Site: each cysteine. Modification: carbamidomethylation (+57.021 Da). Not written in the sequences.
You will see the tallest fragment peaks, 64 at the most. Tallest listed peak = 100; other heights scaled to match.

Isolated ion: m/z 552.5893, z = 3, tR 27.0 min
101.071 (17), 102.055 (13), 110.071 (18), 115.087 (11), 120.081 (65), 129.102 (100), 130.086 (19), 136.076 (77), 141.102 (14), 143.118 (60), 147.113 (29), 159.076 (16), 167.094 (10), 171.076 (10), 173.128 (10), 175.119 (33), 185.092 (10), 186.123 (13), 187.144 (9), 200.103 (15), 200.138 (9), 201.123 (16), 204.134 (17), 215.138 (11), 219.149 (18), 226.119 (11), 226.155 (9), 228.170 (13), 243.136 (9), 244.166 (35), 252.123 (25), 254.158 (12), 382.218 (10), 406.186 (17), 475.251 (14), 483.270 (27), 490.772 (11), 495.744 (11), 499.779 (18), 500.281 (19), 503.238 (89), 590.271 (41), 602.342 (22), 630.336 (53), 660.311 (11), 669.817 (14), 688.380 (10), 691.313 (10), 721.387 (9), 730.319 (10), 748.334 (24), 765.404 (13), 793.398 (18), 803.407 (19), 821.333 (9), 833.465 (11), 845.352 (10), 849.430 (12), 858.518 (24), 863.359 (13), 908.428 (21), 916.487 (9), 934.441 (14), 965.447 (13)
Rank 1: RPQTFYDGTSPCAR, probability 99%
Modified residues: only the fixed ones
Formula: C70H106N22O23S
Error: -3.7 ppm
Intensity explained: 49%
Bond coverage: 11 of 13
Order not fixed by the main ion series: R1-P2, C12-A13
Peak annotations: immonium Q = 101.071; immonium F = 120.081; immonium Y = 136.076; internal GT = 159.076; y1 = 175.119; internal SP = 185.092; internal PQ = 226.119; y4²⁺ = 252.123; b2 = 254.158; b3 = 382.218; y3 = 406.186; b4 = 483.270; y4 = 503.238; y5 = 590.271; a5 = 602.342; b5 = 630.336; y6 = 691.313; y7-H2O = 730.319; y7 = 748.334; a6 = 765.404; b6 = 793.398; y8-H2O = 845.352; y8 = 863.359; b7 = 908.428; b8 = 965.447

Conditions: Source organism: Equus caballus. Recorded for this sample: material: embryo (conceptus). For digestion, trypsin was used. Instrument used: Q Exactive HF. Fragmentation used: HCD.